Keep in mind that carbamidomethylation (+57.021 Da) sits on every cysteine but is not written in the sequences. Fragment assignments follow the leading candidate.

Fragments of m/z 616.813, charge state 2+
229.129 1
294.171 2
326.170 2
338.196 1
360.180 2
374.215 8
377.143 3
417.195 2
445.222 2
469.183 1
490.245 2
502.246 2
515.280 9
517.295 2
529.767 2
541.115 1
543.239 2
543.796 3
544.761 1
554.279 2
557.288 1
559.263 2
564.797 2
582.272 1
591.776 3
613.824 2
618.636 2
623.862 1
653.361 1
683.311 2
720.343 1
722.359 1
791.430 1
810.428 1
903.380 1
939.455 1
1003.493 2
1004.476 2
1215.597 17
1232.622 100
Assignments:
- y3 +QAR, 374.22
- y7, 810.43
- y8 +E, 939.46
- b2 +HR, 294.17
- b9(2+), 529.77
- y2-NH3, 229.13
- b4-NH3, 543.24
Top candidate: HREHALDQAR
Est. probability: 90%
Theoretical neutral mass: 1231.6170 Da
Matched intensity: 9%
Cleavages seen: 4 of 9
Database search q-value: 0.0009
From protein: Histidine protein kinase DivJ (divJ, Q03228)
Residues: 310-319
Order not fixed by the main ion series: H1-R2, H4-D7, Q8-A9

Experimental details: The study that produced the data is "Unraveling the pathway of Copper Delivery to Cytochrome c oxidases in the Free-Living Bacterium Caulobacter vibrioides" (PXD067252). The sample derives from Caulobacter vibrioides NA1000. Experimental condition: strain: NA1000; material: whole cells. enzyme=trypsin. MS instrument: timsTOF Pro.